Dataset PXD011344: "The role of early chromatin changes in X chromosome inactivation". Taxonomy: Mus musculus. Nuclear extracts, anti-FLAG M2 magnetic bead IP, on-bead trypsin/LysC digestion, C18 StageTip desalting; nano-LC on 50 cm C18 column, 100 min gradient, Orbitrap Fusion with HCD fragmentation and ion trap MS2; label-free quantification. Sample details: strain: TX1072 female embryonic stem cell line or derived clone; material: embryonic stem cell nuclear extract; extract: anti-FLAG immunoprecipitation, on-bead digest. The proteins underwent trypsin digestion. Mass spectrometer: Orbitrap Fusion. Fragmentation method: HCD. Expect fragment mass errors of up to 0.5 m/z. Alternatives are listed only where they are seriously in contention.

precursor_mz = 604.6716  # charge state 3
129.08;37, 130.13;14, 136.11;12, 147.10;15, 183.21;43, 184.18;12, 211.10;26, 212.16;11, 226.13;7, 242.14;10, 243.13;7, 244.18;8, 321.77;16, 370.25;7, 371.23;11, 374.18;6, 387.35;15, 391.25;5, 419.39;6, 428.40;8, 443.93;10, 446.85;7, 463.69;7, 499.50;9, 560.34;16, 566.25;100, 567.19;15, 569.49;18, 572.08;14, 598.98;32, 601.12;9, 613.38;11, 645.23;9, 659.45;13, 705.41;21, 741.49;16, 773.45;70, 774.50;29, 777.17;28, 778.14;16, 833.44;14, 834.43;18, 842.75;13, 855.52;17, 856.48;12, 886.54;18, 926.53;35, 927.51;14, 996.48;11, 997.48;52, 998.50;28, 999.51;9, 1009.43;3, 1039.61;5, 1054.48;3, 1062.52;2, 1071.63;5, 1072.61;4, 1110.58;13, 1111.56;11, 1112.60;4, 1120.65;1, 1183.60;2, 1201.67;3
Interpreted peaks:
| m/z | ion |
|---|---|
| 773.45 | y6 |
| 129.08 | y1-H2O |
| 926.53 | b8 |
| 598.98 | prec-H2O^3 |
| 774.50 | y6+i |
| 777.17 | b13^2 or y13-H2O^2 |
| 886.54 | y7 |
| 855.52 | b7 |
| 741.49 | b6 |
| 387.35 | y6^2 |
| 147.10 | y1 |
| 927.51 | b8+i |
| 833.44 | b14^2 or y14-H2O^2 |
| 659.45 | y5 |
| 842.75 | y14^2 |
| 856.48 | b7+i |
| 371.23 | b6^2 |
| 242.14 | b2 or y2-H2O |
| 443.93 | y7^2 |
| 601.12 | y10^2 |
| 428.40 | b7^2 |
| 370.25 | b3 |
| 463.69 | b8^2 |
| 419.39 | b7-H2O^2 |
| 1039.61 | b9 |
| 1071.63 | y9 |
| 1072.61 | y9+i |
Top hit: KLQEIENAINENRIK - 99%
Molecular formula: C77H134N24O26 | Precursor error: +1.6 ppm | Intensity explained: 45% | Bonds covered: 9 of 14 | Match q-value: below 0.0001 | Protein match: FERM domain-containing protein 4A (Frmd4a, Q8BIE6) | Taxon: Mus musculus | Residues whose order the peaks leave open: L2-Q3, E4-I5, E11-I14